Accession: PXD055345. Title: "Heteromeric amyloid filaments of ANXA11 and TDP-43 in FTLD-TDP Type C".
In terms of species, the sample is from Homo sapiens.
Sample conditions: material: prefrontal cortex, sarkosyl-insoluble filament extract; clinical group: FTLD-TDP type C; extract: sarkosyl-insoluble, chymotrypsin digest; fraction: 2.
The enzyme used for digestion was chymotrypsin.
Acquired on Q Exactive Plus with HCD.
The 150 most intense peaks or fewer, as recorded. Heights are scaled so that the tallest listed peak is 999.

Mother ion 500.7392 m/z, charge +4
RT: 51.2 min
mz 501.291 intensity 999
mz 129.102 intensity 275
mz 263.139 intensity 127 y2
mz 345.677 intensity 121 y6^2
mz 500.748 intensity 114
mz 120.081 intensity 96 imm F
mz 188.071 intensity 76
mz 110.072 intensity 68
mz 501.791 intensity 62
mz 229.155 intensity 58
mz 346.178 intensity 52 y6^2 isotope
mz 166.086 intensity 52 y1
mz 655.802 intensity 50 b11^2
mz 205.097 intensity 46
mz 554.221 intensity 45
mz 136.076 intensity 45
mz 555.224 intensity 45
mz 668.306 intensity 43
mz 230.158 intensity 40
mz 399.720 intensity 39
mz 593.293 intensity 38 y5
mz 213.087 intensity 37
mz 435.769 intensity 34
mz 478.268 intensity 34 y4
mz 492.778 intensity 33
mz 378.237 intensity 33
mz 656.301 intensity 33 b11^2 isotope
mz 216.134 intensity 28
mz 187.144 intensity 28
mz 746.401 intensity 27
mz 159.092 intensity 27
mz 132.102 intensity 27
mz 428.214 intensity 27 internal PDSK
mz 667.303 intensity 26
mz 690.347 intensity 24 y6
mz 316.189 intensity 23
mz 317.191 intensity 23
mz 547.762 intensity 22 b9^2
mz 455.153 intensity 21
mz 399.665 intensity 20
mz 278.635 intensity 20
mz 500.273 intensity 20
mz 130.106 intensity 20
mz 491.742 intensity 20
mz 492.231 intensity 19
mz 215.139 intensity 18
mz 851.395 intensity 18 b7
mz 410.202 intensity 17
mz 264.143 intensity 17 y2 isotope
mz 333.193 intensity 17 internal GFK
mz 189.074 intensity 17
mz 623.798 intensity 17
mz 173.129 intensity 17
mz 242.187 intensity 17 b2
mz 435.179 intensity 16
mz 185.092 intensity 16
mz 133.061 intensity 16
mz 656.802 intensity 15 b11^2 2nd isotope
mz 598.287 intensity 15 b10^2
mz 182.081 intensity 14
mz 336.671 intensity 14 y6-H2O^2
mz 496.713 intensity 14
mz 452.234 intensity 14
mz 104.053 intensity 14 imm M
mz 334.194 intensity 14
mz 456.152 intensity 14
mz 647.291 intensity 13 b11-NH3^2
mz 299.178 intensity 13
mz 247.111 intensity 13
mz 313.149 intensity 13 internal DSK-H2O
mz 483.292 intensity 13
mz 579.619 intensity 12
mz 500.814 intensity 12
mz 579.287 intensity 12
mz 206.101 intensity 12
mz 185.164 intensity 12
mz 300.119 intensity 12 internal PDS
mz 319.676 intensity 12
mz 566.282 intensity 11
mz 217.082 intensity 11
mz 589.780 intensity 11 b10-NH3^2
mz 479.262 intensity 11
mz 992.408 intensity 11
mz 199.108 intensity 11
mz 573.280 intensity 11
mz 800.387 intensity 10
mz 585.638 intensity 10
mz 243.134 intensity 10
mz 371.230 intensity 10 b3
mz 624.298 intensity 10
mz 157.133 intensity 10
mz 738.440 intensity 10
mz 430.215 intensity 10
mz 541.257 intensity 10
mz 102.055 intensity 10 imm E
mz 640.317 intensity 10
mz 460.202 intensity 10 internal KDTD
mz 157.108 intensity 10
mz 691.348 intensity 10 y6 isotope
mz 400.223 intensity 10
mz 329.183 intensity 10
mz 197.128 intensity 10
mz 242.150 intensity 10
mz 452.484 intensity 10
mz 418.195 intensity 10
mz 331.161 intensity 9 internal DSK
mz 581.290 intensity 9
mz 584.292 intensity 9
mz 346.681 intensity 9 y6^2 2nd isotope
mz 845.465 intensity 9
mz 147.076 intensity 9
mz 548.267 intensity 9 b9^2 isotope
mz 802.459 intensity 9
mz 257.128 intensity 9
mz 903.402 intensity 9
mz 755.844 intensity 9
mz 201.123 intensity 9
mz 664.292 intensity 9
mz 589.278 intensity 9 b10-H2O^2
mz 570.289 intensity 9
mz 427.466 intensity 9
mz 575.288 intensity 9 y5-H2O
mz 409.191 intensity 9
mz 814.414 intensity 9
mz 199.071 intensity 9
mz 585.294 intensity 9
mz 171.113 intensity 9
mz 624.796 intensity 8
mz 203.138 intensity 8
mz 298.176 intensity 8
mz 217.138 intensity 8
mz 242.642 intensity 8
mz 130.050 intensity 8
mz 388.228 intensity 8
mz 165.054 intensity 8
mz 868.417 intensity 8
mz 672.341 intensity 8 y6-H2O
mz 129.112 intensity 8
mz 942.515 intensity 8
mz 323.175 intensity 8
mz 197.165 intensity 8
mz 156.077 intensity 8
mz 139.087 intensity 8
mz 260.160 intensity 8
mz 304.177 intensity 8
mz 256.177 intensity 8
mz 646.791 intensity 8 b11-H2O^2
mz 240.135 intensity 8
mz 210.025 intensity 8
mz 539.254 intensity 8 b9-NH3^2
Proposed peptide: KLEEM(+15.99)GFKDTDPDSKPF (prob. 0.99)
Elemental formula: C88H134N20O31S; Theoretical neutral mass: 1998.9245 Da; Backbone bonds with an ion: 10 of 16; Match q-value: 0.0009; Observed mass: 1998.928 Da